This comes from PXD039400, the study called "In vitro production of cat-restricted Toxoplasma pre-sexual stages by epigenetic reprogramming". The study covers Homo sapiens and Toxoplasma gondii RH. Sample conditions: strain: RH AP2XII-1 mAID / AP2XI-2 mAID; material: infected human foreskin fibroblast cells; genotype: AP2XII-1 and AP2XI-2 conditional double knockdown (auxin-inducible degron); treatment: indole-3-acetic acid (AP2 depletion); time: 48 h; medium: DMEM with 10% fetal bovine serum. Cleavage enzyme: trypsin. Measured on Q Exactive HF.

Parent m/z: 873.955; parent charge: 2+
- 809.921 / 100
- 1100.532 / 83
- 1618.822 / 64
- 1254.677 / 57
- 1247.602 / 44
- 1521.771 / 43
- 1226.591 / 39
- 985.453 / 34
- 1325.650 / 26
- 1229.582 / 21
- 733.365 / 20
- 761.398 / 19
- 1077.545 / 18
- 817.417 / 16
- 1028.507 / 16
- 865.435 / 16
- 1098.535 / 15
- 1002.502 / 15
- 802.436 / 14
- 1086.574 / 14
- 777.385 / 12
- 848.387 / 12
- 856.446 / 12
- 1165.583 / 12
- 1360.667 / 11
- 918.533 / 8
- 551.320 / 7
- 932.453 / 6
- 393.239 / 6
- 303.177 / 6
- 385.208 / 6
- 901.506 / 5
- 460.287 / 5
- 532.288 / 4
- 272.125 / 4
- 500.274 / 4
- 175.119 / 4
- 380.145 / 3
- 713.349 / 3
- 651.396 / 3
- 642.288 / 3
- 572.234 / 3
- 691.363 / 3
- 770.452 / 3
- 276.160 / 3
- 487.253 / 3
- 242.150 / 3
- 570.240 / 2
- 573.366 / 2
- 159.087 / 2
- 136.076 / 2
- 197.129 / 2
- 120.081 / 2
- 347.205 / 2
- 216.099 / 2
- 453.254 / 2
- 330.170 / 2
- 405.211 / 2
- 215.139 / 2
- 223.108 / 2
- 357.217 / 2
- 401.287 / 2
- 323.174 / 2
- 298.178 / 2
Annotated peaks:
* 136.076 = immonium Y
* 175.119 = y1
* 197.129 = internal PV
* 242.150 = internal QL
* 323.174 = b3
* 405.211 = b4-NH3
* 532.288 = y4
* 733.365 = y6
* 761.398 = y13++
* 809.921 = y14++
* 848.387 = y7
* 865.435 = precursor-NH3++
* 985.453 = y8
* 1098.535 = y9
* 1226.591 = y10
* 1325.650 = y11
* 1521.771 = y13
* 1618.822 = y14
Rank 1: QPPVVQLHDSNPYPR
Chance of being right: 99%
Next best: none in contention
Modifications: none | Chemical formula: C78H119N23O23 | Monoisotopic mass: 1745.8849 Da | Share of listed intensity explained: 47% | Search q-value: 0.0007 | Protein's organism: Homo sapiens | Termini: one end was not made by the enzyme | Stretches of unproven order: S10-N11, P12-P14